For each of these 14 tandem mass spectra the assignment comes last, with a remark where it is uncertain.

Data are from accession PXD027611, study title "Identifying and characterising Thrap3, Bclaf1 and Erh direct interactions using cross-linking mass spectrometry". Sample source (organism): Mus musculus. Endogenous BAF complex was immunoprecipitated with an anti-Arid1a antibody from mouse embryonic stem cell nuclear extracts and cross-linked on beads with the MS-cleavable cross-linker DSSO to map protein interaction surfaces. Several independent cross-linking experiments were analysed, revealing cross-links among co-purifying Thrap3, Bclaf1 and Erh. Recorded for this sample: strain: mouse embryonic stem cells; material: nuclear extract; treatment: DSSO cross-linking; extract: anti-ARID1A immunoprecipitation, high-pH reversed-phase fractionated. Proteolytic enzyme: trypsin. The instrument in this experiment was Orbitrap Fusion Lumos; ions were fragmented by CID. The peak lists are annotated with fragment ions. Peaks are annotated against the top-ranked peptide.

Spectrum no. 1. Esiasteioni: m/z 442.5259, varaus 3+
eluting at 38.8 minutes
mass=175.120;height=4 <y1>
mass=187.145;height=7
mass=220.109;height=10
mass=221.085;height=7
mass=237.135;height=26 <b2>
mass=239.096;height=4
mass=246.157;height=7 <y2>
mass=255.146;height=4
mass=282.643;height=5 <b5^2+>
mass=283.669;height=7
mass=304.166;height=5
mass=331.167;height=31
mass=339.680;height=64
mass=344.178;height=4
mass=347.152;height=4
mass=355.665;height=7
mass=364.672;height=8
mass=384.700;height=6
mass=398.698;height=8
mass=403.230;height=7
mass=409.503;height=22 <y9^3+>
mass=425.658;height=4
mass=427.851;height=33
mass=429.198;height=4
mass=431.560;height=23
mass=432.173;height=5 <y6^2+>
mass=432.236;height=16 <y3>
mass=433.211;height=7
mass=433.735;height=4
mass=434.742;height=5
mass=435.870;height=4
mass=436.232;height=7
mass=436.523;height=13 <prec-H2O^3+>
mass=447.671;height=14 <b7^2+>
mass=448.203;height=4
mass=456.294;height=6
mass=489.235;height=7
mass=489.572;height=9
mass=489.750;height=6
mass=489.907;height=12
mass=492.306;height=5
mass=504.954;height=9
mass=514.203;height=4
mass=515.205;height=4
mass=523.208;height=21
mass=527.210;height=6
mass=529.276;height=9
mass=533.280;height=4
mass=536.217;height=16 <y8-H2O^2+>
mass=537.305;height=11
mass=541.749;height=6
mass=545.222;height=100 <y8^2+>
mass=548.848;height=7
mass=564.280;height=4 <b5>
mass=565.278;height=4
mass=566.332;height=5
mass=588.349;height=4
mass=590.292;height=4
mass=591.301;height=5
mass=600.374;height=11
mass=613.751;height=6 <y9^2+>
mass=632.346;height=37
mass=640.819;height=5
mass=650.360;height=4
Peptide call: VHPETYEWAR and a calcium ion in place of two protons (+37.947 Da), position not fixed by the fragments (prob. 0.90)

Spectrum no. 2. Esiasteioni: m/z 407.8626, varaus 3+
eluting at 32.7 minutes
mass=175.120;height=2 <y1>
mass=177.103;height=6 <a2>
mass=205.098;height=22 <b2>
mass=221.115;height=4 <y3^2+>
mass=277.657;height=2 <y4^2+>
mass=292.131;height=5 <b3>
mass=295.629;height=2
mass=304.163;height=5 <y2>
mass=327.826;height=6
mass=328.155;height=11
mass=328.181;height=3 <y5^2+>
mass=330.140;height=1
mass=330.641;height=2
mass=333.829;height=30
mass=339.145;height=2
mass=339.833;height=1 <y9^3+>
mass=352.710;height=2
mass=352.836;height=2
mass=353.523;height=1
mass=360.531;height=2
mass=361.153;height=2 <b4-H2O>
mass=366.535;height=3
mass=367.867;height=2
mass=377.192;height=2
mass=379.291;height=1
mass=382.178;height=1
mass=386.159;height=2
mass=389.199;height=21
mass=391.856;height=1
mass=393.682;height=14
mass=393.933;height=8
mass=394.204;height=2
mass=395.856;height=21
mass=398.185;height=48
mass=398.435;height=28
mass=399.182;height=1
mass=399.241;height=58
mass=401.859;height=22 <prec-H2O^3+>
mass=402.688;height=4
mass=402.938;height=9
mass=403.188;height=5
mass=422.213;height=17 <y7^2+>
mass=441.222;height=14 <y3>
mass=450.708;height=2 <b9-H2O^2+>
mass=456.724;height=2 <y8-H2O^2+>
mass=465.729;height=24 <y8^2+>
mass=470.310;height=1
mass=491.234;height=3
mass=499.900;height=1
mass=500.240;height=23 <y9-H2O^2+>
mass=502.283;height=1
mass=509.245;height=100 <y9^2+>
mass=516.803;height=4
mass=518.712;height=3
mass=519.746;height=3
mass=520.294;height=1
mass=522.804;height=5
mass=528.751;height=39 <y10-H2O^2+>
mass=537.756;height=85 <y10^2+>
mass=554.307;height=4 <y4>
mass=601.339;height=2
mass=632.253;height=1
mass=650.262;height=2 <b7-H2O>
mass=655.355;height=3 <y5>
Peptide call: FGSSGMTLHER (prob. 0.99)
Modifications: none
Mass error: +4.2 ppm

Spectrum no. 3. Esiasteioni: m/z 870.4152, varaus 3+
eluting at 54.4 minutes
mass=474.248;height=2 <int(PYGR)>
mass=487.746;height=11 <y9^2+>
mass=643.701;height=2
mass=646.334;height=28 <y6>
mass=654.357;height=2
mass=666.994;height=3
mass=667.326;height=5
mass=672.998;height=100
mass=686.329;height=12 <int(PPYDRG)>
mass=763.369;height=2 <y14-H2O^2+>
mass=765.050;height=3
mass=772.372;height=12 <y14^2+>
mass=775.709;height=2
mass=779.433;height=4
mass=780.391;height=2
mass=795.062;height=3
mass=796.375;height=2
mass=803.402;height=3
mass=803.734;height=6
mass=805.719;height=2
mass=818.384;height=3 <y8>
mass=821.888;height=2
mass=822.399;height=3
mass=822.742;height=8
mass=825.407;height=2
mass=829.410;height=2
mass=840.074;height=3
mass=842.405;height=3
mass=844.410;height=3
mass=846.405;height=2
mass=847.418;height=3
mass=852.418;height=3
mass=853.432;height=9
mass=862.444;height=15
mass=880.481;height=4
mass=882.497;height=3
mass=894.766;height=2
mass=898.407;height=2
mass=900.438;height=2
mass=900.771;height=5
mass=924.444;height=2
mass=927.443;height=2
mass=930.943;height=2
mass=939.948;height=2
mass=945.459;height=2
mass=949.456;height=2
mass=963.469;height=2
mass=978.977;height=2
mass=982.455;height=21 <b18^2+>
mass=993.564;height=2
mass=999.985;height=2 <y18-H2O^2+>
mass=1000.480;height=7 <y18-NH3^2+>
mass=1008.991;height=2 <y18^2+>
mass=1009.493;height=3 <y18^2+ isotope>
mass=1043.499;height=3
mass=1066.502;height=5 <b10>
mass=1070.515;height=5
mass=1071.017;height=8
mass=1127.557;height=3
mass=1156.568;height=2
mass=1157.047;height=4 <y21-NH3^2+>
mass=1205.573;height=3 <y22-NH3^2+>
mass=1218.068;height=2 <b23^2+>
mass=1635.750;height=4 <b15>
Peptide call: [+27.9949]-GPPPTDPYGRPPPYDRGDYGPPGR (prob. 0.30)

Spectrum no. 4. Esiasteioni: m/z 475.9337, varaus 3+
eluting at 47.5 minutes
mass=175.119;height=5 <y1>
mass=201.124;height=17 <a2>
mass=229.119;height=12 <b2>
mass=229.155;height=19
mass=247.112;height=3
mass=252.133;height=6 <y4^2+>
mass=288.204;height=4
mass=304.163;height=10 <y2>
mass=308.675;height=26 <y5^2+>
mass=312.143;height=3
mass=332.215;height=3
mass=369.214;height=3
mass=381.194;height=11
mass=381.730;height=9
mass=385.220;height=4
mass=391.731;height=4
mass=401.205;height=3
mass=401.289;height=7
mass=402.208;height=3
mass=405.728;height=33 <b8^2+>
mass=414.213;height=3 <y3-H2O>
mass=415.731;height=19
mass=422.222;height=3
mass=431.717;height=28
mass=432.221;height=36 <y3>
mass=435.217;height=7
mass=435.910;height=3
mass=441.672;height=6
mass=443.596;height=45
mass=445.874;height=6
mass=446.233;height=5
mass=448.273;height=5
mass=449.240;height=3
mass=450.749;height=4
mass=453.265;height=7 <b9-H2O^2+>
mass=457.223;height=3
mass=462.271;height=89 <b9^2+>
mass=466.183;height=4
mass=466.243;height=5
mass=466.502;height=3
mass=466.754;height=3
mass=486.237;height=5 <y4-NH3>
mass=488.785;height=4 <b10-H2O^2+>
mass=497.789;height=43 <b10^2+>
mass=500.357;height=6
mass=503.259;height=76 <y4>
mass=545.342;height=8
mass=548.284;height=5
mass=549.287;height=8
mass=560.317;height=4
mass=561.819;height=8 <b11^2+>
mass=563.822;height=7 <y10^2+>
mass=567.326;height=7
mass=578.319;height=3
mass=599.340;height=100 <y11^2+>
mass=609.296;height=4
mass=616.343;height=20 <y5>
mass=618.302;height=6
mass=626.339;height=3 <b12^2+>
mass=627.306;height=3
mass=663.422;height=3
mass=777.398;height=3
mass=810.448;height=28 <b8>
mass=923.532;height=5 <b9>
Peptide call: DLARPSGLLAQER (prob. 0.99)
Modifications: none
Mass error: +4.0 ppm

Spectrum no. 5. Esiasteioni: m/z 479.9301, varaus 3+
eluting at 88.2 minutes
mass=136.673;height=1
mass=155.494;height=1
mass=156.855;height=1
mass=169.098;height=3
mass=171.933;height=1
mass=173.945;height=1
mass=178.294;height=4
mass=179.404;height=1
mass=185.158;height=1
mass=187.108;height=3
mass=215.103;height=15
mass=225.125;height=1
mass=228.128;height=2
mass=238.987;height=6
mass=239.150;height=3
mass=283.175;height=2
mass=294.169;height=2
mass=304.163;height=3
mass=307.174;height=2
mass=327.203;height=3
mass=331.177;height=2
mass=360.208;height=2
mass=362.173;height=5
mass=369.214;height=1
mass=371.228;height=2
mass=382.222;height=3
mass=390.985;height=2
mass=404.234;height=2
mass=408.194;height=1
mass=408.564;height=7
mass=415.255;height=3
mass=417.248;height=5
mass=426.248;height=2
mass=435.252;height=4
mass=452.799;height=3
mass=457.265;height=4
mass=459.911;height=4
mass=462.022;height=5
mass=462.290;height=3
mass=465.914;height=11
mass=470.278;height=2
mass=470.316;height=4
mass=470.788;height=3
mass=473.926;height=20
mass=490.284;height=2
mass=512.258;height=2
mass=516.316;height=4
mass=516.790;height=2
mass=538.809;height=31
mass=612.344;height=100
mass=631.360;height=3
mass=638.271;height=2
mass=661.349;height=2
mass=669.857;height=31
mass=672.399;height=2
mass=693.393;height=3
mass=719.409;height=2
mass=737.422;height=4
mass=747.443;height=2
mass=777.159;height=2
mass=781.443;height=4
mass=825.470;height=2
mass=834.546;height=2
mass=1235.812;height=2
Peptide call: unassigned

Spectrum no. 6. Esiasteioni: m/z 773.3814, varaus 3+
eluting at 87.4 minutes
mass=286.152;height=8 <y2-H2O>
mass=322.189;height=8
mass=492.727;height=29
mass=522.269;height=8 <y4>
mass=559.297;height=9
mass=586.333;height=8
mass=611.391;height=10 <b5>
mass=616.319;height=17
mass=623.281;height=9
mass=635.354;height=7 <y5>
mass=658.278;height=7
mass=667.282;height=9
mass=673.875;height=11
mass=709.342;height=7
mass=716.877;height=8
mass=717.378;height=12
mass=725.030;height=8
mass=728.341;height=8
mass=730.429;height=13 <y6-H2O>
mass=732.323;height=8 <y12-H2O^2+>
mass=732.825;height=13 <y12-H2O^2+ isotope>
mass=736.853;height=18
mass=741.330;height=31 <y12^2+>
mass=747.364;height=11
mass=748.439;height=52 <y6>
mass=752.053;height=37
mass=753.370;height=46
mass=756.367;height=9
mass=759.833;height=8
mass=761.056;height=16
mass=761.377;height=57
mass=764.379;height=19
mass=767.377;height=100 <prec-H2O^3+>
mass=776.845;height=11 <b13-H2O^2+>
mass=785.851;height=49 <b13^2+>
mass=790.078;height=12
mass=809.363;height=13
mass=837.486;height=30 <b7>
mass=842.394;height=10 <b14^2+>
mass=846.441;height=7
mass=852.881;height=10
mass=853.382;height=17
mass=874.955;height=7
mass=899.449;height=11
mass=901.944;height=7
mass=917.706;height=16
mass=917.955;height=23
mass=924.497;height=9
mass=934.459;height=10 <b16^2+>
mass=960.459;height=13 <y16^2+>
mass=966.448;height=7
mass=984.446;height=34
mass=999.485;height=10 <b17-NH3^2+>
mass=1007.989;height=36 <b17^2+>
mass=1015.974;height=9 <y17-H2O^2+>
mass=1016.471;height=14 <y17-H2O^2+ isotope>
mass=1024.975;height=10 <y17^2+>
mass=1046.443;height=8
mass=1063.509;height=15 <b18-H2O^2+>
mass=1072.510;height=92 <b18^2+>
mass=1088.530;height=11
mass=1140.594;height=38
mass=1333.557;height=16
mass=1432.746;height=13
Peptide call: IRELVPESQAYMDLLAFER with a calcium ion in place of two protons (+37.947 Da) (unlocalised) (prob. 0.90)

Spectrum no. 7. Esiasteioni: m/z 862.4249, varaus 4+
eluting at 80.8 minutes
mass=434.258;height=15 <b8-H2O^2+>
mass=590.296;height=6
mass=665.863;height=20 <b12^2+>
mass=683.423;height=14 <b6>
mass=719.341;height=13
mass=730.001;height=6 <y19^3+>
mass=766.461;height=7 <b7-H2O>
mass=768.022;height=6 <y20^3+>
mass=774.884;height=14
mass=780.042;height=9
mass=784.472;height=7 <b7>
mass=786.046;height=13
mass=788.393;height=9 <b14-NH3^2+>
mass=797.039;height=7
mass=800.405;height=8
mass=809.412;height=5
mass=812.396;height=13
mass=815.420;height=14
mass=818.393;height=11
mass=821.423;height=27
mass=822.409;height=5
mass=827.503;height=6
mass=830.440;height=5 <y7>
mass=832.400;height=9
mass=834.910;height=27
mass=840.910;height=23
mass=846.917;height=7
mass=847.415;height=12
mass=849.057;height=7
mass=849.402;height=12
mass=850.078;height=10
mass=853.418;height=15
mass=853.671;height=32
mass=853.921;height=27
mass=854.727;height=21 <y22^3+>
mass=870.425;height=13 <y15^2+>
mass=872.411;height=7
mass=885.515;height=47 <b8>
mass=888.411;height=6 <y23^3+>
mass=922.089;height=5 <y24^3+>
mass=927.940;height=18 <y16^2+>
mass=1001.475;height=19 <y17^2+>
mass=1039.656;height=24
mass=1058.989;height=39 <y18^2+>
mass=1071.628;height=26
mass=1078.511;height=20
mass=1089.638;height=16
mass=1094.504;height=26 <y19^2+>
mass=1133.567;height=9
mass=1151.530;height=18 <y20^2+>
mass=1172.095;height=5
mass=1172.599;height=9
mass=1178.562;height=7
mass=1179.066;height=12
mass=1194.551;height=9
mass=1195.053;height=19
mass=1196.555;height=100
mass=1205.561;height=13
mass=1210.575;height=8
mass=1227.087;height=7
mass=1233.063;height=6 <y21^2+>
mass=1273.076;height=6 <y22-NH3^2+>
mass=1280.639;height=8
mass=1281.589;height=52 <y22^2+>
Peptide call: RLNLSVTTPYNADFDGDEMNLHLPQSLETR (prob. 0.90)
Modifications: none
Mass error: +3.8 ppm

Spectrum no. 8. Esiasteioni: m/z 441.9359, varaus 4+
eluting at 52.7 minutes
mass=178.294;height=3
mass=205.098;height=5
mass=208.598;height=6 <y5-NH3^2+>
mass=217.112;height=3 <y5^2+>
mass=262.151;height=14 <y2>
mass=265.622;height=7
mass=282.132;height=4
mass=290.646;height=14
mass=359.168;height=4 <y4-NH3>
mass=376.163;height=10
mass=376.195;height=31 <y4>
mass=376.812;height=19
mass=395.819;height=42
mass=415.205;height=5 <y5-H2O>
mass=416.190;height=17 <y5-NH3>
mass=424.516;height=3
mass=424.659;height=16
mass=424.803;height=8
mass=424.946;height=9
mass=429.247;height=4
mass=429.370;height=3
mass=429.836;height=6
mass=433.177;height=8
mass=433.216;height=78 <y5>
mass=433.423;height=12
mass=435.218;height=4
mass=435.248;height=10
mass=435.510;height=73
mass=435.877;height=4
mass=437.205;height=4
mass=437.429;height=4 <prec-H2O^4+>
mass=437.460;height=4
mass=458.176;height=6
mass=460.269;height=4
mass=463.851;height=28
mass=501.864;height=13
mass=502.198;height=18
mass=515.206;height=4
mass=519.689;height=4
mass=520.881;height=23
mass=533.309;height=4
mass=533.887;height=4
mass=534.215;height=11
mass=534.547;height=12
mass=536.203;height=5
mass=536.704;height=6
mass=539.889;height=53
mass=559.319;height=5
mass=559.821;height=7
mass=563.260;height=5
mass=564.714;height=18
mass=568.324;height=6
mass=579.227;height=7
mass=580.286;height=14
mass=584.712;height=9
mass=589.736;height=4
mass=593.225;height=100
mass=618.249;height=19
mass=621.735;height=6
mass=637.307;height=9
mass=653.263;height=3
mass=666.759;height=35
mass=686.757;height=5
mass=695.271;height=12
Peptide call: GGYGSGGGSGSGGGYSSGGGSR (prob. 0.60)

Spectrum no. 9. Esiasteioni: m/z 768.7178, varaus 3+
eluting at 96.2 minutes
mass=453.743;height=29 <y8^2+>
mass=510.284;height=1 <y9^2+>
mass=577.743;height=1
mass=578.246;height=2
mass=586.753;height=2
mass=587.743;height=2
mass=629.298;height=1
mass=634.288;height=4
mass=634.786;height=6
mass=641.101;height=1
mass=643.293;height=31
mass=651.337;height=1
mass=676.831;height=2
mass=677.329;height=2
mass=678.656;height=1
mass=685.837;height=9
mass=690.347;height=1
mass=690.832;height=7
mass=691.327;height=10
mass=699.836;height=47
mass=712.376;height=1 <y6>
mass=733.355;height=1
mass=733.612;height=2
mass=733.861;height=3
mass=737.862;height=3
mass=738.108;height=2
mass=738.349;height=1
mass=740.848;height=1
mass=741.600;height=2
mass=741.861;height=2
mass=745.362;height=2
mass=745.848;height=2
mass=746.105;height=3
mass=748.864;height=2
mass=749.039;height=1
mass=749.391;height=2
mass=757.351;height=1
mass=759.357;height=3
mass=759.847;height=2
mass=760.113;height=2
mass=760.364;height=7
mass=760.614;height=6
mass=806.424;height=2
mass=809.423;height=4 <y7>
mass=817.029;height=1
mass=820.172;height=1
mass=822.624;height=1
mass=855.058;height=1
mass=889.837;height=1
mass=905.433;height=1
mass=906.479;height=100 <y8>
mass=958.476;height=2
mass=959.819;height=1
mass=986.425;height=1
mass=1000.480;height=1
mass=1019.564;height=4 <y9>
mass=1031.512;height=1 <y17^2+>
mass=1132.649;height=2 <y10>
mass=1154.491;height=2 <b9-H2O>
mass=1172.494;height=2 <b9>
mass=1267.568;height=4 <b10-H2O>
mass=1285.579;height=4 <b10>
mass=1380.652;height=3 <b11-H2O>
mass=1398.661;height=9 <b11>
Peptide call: ELFQEM[+15.9949]NIELIPPYMIASK with a sodium ion in place of a proton (+21.982 Da) (unlocalised) (prob. 0.40)

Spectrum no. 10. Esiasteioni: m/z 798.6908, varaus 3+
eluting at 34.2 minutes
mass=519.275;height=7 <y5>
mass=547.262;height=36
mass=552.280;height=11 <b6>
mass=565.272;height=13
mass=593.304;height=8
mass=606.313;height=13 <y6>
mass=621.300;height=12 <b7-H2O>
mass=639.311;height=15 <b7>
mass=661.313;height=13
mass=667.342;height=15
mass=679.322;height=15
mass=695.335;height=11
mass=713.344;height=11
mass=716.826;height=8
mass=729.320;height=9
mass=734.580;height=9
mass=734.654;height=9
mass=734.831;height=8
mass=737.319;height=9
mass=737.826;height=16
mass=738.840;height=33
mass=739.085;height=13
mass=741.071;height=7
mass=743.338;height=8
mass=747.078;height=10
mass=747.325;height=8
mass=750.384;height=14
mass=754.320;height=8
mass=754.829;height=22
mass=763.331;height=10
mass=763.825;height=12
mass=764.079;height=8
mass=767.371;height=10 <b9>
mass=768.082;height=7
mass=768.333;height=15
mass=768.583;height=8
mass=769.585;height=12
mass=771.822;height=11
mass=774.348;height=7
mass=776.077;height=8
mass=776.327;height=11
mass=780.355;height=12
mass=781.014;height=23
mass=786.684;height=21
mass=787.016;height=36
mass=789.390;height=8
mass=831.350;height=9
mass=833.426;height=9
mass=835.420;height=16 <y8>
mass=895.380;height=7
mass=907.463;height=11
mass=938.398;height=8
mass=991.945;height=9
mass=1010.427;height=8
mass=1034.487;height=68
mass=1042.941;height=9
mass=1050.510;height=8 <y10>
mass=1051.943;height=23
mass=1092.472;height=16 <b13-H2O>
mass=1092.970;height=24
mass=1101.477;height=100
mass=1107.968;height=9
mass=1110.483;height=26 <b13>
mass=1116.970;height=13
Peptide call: APNTPASGANGDGSM[+15.9949]SQTQSGSTVK[+27.9949] (prob. 0.30); alternatively APNTPASGANGDGSM[+15.9949]SQTQSGST[+27.9949]VK (prob. 0.05)
Positional isomers that this scan does not fully resolve.

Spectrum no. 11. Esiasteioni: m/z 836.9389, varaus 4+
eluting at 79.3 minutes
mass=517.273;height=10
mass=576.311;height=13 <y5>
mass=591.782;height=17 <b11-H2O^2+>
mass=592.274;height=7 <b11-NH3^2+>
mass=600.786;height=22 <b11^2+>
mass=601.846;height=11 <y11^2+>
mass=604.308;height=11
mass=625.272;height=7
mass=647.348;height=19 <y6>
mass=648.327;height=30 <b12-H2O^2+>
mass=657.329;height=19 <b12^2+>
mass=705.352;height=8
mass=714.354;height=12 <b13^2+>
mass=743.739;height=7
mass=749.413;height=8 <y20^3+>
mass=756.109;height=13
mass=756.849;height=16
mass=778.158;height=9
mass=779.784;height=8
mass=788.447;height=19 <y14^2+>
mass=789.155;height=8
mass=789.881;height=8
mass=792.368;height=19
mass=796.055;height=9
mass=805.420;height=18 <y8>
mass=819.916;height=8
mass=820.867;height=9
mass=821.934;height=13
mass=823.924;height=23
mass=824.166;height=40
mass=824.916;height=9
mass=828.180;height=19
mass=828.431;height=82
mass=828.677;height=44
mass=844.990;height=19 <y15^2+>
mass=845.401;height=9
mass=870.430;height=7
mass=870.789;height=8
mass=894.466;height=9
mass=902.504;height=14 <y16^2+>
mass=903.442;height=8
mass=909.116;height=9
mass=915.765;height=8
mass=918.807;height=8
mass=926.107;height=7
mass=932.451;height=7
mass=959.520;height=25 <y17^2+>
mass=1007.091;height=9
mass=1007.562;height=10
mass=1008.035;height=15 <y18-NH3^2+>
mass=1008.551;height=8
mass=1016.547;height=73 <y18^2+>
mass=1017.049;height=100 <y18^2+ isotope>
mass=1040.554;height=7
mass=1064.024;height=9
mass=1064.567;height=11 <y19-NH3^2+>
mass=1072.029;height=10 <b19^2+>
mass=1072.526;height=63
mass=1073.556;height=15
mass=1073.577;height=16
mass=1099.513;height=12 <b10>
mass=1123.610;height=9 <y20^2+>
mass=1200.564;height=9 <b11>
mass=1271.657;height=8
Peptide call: SIVHPSYNSNTLNNDIM[+15.9949]LIK[+27.9949]LKSAASLNSR (prob. 0.25); alternatively SIVHPSYNSNTLNNDIM[+15.9949]LIKLK[+27.9949]SAASLNSR (prob. 0.10)
Positional isomers that this scan does not fully resolve.

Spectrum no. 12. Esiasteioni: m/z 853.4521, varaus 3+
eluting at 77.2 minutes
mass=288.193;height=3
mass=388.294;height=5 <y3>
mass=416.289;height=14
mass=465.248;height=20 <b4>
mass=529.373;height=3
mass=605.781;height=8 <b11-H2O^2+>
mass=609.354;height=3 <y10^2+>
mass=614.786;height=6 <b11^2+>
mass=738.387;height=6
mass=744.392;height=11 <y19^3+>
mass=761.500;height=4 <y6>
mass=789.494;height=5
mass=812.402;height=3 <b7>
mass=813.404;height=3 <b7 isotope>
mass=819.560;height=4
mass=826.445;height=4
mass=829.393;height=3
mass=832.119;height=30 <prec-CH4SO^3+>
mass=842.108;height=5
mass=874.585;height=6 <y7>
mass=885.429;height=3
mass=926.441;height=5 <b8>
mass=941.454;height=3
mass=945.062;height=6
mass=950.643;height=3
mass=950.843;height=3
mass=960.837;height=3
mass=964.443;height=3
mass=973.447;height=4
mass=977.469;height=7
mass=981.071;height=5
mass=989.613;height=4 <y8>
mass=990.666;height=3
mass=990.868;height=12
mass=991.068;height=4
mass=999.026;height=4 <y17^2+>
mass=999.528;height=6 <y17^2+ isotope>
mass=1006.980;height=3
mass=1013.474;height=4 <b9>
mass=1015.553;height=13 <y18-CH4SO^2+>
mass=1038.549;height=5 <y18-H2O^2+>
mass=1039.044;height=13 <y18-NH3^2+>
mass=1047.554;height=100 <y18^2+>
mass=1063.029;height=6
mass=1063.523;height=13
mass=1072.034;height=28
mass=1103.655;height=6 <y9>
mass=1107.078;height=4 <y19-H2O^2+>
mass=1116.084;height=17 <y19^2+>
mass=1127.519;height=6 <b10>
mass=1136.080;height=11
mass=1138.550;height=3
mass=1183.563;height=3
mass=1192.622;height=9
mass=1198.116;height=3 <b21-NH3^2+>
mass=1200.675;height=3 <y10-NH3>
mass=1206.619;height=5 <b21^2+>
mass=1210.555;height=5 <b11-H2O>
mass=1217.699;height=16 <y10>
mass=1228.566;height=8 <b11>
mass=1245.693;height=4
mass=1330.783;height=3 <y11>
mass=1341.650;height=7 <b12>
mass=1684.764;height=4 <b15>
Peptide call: [+27.9949]-SIVHPSYNSNTLNNDIM[+15.9949]LIKLK (prob. 0.75); alternatively S[+27.9949]IVHPSYNSNTLNNDIM[+15.9949]LIKLK (prob. 0.10)
Positional isomers that this scan does not fully resolve.

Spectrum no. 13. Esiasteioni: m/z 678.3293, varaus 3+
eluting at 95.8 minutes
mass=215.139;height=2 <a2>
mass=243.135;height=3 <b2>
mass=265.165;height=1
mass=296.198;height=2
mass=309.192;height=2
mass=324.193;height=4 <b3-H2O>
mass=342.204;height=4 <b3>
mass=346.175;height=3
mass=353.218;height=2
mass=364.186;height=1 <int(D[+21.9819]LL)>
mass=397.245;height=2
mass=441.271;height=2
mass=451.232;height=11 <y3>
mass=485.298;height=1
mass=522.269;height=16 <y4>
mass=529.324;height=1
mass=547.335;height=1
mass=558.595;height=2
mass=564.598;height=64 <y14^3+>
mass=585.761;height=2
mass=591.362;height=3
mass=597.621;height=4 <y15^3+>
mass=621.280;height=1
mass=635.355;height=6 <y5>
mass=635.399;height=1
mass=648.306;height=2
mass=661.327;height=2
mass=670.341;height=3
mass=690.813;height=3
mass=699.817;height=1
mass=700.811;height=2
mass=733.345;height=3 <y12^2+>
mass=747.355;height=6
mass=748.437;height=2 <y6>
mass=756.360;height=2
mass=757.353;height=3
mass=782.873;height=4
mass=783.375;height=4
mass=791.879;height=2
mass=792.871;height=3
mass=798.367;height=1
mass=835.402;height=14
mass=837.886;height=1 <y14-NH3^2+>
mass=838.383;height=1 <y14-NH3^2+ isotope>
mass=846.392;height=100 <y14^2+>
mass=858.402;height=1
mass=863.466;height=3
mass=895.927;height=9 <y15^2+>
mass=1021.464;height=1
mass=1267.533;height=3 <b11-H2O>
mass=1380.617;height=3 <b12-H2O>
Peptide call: ELVPESQAYMDLLAFER + a sodium ion in place of a proton (+21.982 Da) (site open) (prob. 0.90)

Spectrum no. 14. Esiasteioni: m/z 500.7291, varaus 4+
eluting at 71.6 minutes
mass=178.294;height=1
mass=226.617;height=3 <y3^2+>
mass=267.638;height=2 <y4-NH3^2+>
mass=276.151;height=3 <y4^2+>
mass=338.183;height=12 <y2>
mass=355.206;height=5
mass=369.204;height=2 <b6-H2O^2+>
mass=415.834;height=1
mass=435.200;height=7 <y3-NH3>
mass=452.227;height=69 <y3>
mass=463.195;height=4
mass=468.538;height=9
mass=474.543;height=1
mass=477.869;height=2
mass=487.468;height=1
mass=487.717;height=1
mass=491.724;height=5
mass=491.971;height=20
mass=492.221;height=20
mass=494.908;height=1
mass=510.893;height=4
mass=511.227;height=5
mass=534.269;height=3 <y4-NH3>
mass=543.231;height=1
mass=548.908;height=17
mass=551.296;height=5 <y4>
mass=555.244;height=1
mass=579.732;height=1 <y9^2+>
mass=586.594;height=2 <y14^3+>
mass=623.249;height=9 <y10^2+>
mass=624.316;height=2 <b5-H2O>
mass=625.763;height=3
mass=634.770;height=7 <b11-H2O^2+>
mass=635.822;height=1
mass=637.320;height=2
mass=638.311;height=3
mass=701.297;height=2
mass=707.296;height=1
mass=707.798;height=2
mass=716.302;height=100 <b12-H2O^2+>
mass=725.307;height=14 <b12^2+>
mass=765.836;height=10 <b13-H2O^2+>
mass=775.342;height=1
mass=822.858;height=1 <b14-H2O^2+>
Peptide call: ELYHVISFDGSYVNYR, carrying a calcium ion in place of two protons (+37.947 Da) at an undetermined site (prob. 0.40)